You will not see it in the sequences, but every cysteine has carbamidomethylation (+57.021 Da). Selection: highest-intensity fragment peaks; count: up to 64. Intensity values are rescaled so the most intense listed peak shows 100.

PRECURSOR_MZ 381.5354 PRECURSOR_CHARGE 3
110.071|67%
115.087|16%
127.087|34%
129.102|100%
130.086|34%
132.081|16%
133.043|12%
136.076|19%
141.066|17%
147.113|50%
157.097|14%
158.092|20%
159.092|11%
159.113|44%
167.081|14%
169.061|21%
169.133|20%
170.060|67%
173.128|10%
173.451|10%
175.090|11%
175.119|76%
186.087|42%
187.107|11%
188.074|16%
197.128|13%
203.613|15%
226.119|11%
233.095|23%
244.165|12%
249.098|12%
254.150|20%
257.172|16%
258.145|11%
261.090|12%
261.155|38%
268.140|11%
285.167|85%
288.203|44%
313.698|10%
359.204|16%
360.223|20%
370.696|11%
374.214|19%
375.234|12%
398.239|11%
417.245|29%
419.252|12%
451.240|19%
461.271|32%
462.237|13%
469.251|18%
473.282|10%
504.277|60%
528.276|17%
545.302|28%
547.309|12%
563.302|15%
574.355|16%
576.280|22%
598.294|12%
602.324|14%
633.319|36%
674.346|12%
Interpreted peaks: y1 +R = 175.119, y2 +L = 288.203, y3 +E = 417.245, y4 +Q = 545.302, y5 +E = 674.346, b2 +RQ = 285.167, b4 +PS = 469.251, b5 +E = 598.294, y1-NH3 = 158.092, y4-NH3 = 528.276, b2-NH3 = 268.140, b4-H2O = 451.240, a2 = 257.172
Best candidate: RQPSEQELR
Estimated confidence: secure, 99%
Monoisotopic mass: 1141.5840 Da | Matched intensity: 25% | Cleavages seen: 6 of 8 | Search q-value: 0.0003 | Protein match: Bifunctional purine biosynthesis protein PurH (purH, P15639) | Species: Escherichia coli | Neutral mass: 1141.584 Da | Order not fixed by the main ion series: R1-Q2, P3-S4

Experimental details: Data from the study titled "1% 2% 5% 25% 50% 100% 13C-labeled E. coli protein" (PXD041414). Taxonomy: Escherichia coli. Recorded for this sample: material: cells; medium: M9 minimal medium with glucose; extract: TCA-acetone protein extract, FASP tryptic digest; treatment: 13C-glucose labelling; dose: 5% 13C atom abundance. Proteolysis: trypsin. Spectra were acquired by HCD fragmentation; the instrument was Orbitrap Fusion.